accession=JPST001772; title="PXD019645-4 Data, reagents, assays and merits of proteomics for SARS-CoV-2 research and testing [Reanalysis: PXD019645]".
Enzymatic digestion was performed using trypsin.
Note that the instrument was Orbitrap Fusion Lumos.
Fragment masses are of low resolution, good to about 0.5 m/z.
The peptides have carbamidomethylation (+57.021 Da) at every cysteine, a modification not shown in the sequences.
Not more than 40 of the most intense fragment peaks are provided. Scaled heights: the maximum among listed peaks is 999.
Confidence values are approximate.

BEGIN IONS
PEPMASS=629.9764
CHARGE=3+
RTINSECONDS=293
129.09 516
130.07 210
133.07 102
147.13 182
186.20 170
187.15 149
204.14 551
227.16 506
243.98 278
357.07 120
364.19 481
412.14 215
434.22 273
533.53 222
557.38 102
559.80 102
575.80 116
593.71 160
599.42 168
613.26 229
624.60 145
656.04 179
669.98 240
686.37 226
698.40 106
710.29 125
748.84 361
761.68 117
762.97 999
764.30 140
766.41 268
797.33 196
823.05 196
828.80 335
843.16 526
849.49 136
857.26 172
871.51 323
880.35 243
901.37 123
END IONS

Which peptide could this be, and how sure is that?
SRIPAGERPTICGECGK
P(correct): 0.99

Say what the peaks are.
147.13 = y1, 204.14 = y2, 364.19 = y3, 710.29 = y6, 412.14 = y7(2+), 766.41 = y14(2+), 823.05 = y15(2+), 901.37 = y16(2+), 434.22 = b8(2+), 533.53 = b10(2+), 669.98 = b12(2+), 698.40 = b13(2+), 762.97 = b14(2+), 843.16 = b15(2+), 871.51 = b16(2+), 129.09 = y1-H2O, 186.20 = y2-H2O, 227.16 = b2-NH3, 849.49 = b8-H2O